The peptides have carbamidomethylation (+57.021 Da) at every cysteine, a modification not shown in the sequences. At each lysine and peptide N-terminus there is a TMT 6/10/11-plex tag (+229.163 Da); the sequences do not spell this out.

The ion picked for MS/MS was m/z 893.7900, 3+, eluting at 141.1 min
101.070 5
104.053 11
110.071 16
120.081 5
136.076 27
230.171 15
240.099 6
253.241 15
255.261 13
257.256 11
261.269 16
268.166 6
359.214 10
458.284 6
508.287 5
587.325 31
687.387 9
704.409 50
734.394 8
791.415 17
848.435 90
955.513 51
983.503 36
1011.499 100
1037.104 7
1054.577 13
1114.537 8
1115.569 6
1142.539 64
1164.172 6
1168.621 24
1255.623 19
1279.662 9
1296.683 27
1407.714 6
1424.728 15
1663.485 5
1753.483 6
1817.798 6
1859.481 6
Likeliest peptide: EVEFGGYMIQQNVGGHPVAVYR, probability 0.99
PTMs: only the fixed ones
Chemical formula: C118[13C]4H184N31[15N]O34S
Calculated mass: 2678.3478 Da
Mass error: +0.1 ppm
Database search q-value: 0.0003
Organism: Mytilus galloprovincialis
Assignments: b7 at 1011.499, b6 at 848.435, b8 at 1142.539, y9 at 955.513, y6 at 704.409, a7 at 983.503, b3 at 587.325, immonium Y at 136.076, y12 at 1296.683, y11 at 1168.621, b9 at 1255.623, b5 at 791.415, immonium H at 110.071, intact tag at 230.171, y13 at 1424.728, y10 at 1054.577, immonium M at 104.053, b1 at 359.214, y6-NH3 at 687.387, y12-NH3 at 1279.662, b4 at 734.394, a8 at 1114.537, b2 at 458.284, int. PVA at 268.166, y13-NH3 at 1407.714, immonium Q at 101.070, y4 at 508.287, immonium F at 120.081

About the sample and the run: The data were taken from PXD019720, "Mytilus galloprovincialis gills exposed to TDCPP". Biological source: Mytilus galloprovincialis. The sample: run type: fraction series; material: gills; mixed conditions: control, solvent control (acetone) and TDCPP 10 µg/L at 7 and 28 days; extract: high pH reversed-phase peptide fraction; fraction: fraction 5. Peptides were produced with trypsin as the protease. The instrument in this experiment was LTQ Orbitrap Elite.